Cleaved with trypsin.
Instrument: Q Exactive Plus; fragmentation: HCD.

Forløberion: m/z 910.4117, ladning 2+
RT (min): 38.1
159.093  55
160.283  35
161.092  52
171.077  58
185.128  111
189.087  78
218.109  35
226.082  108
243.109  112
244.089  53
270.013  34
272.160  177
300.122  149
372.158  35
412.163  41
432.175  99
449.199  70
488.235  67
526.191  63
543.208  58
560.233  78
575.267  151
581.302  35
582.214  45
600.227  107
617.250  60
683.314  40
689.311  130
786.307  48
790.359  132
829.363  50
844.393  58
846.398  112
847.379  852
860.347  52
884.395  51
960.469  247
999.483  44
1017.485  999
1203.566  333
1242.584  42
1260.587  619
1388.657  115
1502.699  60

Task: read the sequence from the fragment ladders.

In neutral form, the 2+ precursor at m/z 910.4117 has a mass of 1818.809 Da.

y series, reading in from the C-terminus, initial value water plus a proton (19.018):
y1 185.128: +166.110 = R(+10.01)
y2 272.160: +87.032 = S
y4 488.235: +216.075 = a gap (could be C + L/I, or D + T, or E + S, in either order)
y5 575.267: +87.032 = S
y6 689.311: +114.044 = N
y7 790.359: +101.048 = T
y8 847.379: +57.020 = G
y9 960.469: +113.090 = L/I
y10 1017.485: +57.016 = G
y11 1203.566: +186.081 = W
y12 1260.587: +57.021 = G
y13 1388.657: +128.070 = Q
y14 1502.699: +114.042 = N
The last y ion falls 317.12 short of MH+, which corresponds to a gap (could be M + W, in either order)

From a start of one proton (1.007), the b ions read from the N-terminal end:
b2 189.087: +188.080 = a gap (could be G + M, or S + T, in either order)
b4 432.175: +243.088 = a gap (could be D + Q, or E + N, or G + W, in either order)
b5 560.233: +128.058 = Q
b6 617.250: +57.017 = G

From b 189.087, y 1502.699 and the neutral mass: 129.04 = E

Sequence with mass gaps: (188.080 Da)ENQGWGLGTNS(216.075 Da)SR[Label:13C(6)15N(4)]. L is written for L/I.

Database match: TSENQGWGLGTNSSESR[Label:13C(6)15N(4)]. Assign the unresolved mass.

- TS: calculated 188.080, observed 188.080
- SE: calculated 216.075, observed 216.075
Its calculated mass is 1818.801 Da, and the precursor gives 1818.809.

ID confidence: high, 99%
Peak assignments:
* 159.093 = imm(W)
* 161.092 = a2
* 171.077 = b2-H2O
* 185.128 = y1
* 189.087 = b2
* 243.109 = NQ internal
* 272.160 = y2
* 300.122 = b3-H2O
* 432.175 = b4
* 488.235 = y4
* 543.208 = b5-NH3
* 560.233 = b5
* 575.267 = y5
* 600.227 = b6-NH3
* 617.250 = b6
* 689.311 = y6
* 786.307 = b7-NH3
* 790.359 = y7
* 829.363 = y8-H2O
* 847.379 = y8
* 960.469 = y9
* 999.483 = y10-H2O
* 1017.485 = y10
* 1203.566 = y11
* 1242.584 = y12-H2O
* 1260.587 = y12
* 1388.657 = y13
* 1502.699 = y14